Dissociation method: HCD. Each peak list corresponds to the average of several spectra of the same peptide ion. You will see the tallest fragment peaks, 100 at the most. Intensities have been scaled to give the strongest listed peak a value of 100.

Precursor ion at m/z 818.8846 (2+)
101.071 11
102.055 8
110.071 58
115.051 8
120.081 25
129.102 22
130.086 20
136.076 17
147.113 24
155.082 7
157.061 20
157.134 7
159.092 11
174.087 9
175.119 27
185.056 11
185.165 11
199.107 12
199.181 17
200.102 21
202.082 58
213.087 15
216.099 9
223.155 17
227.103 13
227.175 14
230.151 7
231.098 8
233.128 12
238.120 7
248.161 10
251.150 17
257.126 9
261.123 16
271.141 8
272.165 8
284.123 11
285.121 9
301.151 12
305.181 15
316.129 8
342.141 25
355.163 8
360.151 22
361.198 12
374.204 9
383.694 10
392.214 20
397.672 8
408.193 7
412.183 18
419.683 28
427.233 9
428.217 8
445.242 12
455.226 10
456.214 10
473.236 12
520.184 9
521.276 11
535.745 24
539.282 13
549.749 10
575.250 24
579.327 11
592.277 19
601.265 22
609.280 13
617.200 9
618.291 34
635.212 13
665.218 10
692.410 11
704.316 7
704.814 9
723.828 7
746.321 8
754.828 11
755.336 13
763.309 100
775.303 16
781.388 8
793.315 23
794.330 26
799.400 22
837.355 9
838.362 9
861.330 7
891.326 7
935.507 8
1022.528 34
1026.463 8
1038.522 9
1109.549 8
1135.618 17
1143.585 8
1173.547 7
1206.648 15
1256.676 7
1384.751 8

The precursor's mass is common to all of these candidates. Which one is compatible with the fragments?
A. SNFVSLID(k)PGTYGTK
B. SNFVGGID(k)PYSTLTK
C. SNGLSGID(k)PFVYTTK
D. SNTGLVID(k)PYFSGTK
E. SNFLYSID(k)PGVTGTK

Selected: D, SNTGLVID(k)PYFSGTK. Number of matched b and y ions: 4 for A, 3 for B, 5 for C, 9 for D and 4 for E.

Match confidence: confident, 99%
Fragment annotation: immonium F = 120.08 | y(1)-H2O = 129.10 | y(1)-NH3 = 130.09 | immonium Y = 136.08 | y(1) = 147.11 | a(2) = 174.09 | b(2)-NH3 = 185.06 | b(2) = 202.08 | y(2)-H2O = 230.15 | y(2) = 248.16 | internal TGL = 272.17 | b(3)-H2O = 285.12 | y(3) = 305.18 | b(4)-H2O = 342.14 | b(4) = 360.15 | y(4)-H2O = 374.20 | y(4) = 392.21 | internal PYF = 408.19 | a(5) = 445.24 | b(5)-H2O = 455.23 | b(5)-NH3 = 456.21 | b(5) = 473.24 | y(5)-H2O = 521.28 | y(5) = 539.28 | y(7)-H2O = 781.39 | y(7) = 799.40